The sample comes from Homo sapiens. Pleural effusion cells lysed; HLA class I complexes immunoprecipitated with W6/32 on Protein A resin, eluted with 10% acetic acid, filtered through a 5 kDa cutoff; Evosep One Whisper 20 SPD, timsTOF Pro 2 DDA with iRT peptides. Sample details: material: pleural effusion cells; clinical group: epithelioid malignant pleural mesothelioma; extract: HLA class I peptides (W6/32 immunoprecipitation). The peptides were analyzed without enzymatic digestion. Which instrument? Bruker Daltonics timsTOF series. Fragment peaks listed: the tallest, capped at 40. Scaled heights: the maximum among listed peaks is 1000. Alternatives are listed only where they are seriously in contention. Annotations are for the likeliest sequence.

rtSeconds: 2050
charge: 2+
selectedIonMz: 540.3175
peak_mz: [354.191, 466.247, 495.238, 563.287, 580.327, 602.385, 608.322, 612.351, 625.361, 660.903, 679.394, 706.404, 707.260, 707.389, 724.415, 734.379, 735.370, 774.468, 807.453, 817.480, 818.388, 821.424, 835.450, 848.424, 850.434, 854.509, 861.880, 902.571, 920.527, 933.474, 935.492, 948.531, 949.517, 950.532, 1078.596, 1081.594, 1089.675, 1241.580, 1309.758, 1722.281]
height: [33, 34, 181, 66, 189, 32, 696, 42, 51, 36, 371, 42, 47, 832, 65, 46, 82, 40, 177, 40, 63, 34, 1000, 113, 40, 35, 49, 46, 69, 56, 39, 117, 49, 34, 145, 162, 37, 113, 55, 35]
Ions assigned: 835.450: b7, 707.389: b6, 608.322: b5, 679.394: a6, 580.327: a5, 495.238: b4, 807.453: a7, 948.531: b8, 920.527: a8
Sequences that fit:
1. RHSNLVQLL - 99%
Modified residues: none; Chemical formula: C47H82N16O13; Mass error: -4.0 ppm; Explained intensity: 67%; Bond coverage: 5 of 8; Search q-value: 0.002; From protein: Tyrosine-protein kinase CSK (CSK, P41240); Residues: 244-252; Species: Homo sapiens; Precursor neutral mass: 1078.620 Da; Order not shown by the fragments: R1-N4